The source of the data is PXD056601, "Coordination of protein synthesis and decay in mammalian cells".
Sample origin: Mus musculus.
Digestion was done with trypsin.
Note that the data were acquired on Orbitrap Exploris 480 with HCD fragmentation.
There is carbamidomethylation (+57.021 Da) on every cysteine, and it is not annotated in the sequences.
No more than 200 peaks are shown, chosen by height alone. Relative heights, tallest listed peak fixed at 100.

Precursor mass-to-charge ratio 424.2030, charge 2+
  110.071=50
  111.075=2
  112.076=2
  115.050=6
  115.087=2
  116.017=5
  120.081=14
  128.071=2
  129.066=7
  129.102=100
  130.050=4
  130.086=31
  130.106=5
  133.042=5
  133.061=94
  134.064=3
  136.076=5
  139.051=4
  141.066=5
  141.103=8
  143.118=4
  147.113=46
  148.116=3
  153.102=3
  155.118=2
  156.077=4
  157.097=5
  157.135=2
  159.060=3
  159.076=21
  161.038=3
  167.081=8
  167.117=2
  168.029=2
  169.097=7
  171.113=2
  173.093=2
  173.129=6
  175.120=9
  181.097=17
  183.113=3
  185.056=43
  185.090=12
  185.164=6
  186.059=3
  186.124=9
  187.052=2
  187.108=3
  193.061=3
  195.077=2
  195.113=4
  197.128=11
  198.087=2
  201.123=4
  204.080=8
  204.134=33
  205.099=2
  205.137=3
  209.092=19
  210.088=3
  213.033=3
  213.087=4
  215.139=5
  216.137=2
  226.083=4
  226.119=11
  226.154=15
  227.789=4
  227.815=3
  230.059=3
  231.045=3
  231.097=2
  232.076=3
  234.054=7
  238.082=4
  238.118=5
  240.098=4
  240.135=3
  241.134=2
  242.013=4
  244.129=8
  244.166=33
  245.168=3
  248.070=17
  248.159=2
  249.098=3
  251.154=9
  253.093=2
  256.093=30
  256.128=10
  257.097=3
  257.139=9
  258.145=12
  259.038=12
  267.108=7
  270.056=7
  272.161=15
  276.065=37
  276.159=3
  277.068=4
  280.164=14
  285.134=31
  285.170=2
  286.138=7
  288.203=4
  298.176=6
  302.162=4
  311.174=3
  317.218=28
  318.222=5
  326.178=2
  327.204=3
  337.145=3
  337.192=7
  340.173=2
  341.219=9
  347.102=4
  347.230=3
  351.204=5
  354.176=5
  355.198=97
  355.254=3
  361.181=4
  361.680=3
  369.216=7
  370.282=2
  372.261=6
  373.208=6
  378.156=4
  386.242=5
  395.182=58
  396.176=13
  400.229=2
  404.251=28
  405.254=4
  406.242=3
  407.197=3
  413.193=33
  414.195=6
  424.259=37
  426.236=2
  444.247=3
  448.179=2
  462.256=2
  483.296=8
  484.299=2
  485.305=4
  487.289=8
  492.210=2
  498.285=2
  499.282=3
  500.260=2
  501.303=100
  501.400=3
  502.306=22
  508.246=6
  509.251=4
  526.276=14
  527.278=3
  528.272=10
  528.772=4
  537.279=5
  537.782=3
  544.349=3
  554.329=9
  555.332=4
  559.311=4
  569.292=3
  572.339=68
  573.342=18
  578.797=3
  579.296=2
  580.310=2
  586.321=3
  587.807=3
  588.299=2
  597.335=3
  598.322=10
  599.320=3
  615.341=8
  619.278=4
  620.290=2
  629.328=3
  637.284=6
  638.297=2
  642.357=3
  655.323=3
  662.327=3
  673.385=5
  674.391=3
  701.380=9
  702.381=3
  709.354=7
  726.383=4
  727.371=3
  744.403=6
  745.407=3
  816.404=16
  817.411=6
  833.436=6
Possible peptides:
  DCAPSLGK (prob. 99%)
Theoretical neutral mass: 846.3906 Da | Error: +1.1 ppm | Matched intensity: 39% | Cleavages seen: 6 of 7 | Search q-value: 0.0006 | Protein: 28S rRNA (cytosine-C(5))-methyltransferase (Nop2, Q922K7) | Taxon: Mus musculus
What each peak is: 147.113: y1 | 204.134: y2 | 317.218: y3 | 404.251: y4 | 501.303: y5 | 251.154: y5^2+ | 572.339: y6 | 276.065: b2 | 347.102: b3 | 129.102: y1-H2O | 130.086: y1-NH3 | 186.124: y2-H2O | 187.108: y2-NH3 | 386.242: y4-H2O | 483.296: y5-H2O | 554.329: y6-H2O | 248.070: a2 | 238.118: internal APS-H2O | 240.135: internal SLG-H2O | 256.128: internal APS | 258.145: internal SLG | 280.164: internal PSL-H2O | 298.176: internal PSL | 355.198: internal PSLG | 133.042: immonium C(cam) | 130.106: y1-H2O isotope | 148.116: y1 isotope | 205.137: y2 isotope | 277.068: b2 isotope | 318.222: y3 isotope | 405.254: y4 isotope | 484.299: y5-H2O isotope | 502.306: y5 isotope | 555.332: y6-H2O isotope | 573.342: y6 isotope
Looks chimeric with: HFQLEQDKPK [z=3] - 244.166: y2 | 285.134: b2 | 372.261: y3 | 413.193: b3 | 487.289: y4 | 526.276: b4 | 655.323: b5